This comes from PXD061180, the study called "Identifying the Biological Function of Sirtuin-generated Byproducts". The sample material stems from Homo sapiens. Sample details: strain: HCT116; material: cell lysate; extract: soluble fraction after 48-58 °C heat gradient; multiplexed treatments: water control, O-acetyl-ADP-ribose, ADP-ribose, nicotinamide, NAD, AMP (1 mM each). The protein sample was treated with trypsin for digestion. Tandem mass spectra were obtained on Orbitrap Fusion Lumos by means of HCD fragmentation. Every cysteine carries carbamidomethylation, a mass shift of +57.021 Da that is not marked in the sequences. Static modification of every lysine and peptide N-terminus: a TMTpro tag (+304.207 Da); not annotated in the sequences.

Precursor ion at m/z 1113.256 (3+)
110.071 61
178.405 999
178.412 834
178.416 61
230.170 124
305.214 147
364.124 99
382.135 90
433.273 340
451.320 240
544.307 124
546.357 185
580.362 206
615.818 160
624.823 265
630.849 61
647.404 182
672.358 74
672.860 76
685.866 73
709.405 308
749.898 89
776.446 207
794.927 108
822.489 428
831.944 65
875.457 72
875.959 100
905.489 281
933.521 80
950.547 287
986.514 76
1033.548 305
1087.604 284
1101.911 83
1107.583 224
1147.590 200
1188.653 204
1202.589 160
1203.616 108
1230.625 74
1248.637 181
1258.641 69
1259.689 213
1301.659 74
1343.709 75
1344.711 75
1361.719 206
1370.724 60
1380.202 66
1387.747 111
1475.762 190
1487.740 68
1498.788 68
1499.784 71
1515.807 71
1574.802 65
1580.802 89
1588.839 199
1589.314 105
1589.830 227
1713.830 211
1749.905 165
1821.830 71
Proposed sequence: QLTEEQNTLNISFQQATHQLEEK (very strong, 99%)
Modifications: only the fixed ones | Monoisotopic mass: 3336.7447 Da | Bond coverage: 22 of 22 | Taxon: Homo sapiens | Observed mass: 3336.746 Da
Annotation: 451.320: y1 | 580.362: y2 | 709.405: y3 | 822.489: y4 | 950.547: y5 | 1087.604: y6 | 544.307: y6++ | 1188.653: y7 | 1259.689: y8 | 1387.747: y9 | 1515.807: y10 | 831.944: y11++ | 1749.905: y12 | 875.457: y12++ | 433.273: b1 | 546.357: b2 | 647.404: b3 | 776.446: b4 | 905.489: b5 | 1033.548: b6 | 1147.590: b7 | 1248.637: b8 | 1361.719: b9 | 1475.762: b10 | 1588.839: b11 | 1258.641: b19++ | 933.521: y5-NH3 | 1370.724: y9-NH3 | 685.866: y9-NH3++ | 1498.788: y10-NH3 | 749.898: y10-NH3++ | 1230.625: b8-H2O | 1343.709: b9-H2O | 1107.583: prec-NH3+++ | 110.071: imm. H | 305.214: cleaved tag | 875.959: y12++ iso1 | 1344.711: b9-H2O iso1 | 1499.784: y10-NH3 iso1 | 1589.830: b11 iso1